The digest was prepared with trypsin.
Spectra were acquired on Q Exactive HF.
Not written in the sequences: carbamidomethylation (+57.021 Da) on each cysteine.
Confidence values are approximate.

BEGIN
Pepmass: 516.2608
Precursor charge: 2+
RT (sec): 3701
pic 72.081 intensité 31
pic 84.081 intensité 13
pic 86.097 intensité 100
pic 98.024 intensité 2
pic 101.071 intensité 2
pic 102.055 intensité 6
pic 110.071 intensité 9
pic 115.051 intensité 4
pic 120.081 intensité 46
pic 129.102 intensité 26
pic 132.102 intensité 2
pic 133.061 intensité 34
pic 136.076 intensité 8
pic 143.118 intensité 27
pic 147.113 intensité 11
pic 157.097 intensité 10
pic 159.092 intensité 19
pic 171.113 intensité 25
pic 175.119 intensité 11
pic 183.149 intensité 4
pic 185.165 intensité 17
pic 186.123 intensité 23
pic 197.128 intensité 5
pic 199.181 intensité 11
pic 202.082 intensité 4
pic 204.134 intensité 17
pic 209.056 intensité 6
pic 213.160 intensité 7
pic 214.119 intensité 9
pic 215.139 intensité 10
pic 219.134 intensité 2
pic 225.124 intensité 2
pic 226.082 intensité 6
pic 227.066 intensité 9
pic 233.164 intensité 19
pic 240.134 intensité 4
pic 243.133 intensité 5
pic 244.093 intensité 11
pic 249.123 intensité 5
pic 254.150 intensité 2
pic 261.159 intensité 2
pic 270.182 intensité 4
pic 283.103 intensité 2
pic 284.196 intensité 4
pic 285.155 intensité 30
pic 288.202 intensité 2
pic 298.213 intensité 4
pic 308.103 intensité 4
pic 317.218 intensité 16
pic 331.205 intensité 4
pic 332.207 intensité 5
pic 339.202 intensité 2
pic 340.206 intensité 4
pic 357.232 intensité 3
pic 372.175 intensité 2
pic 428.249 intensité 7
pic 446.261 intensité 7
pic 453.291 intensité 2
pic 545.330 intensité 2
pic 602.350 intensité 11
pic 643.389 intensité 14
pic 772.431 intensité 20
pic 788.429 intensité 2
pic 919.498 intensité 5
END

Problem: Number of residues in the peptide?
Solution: The peptide has 9 residues.

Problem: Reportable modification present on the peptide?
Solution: No, nothing to report.

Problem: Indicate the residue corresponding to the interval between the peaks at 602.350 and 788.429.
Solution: Peak-to-peak difference 186.079; matches tryptophan (W), residue mass 186.079.

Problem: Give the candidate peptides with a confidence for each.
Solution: DQWGVELGK
Est. probability: 99%

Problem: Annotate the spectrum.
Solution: 147.113 -> y1 +K, 204.134 -> y2 +G, 317.218 -> y3 +L, 446.261 -> y4 +E, 545.330 -> y5 +V, 602.350 -> y6 +G, 788.429 -> y7 +W, 244.093 -> b2 +DQ, 129.102 -> y1-H2O, 186.123 -> y2-H2O, 428.249 -> y4-H2O, 226.082 -> b2-H2O, 227.066 -> b2-NH3, 72.081 -> imm(V), 84.081 -> imm(K-NH3), 86.097 -> imm(L/I), 101.071 -> imm(Q), 102.055 -> imm(E), 159.092 -> imm(W)

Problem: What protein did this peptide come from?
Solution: Glucose-6-phosphate isomerase (PGI1, P12709), residues 512 to 520.

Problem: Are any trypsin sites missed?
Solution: Zero missed sites.